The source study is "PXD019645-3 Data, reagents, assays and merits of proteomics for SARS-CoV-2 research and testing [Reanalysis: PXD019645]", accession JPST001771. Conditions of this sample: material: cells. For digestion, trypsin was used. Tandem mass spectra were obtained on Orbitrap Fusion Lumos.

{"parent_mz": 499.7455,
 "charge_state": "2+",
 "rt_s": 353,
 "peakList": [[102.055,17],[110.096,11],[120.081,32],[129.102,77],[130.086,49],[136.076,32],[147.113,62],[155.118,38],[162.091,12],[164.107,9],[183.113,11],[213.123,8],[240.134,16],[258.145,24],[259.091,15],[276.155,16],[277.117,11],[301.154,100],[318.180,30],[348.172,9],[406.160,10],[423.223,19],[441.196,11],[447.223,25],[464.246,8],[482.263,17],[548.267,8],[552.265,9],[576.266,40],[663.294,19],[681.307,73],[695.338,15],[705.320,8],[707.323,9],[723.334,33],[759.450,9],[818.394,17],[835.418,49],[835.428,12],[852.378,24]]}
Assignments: 147.113: y1 | 423.223: y3 | 552.265: y4 | 447.223: b4 | 576.266: b5 | 705.320: b6 | 852.378: b7 | 129.102: y1-H2O | 130.086: y1-NH3 | 183.113: b2-H2O | 406.160: internal EEF | 102.055: E immonium | 120.081: F immonium
ID: TVM(+15.99)VEEFK
Match probability: 90%
Formula: C44H71N9O15S; Explained intensity: 38%; Bonds covered: 4 of 7; Observed mass: 997.476 Da; Residues whose order the peaks leave open: T1-V4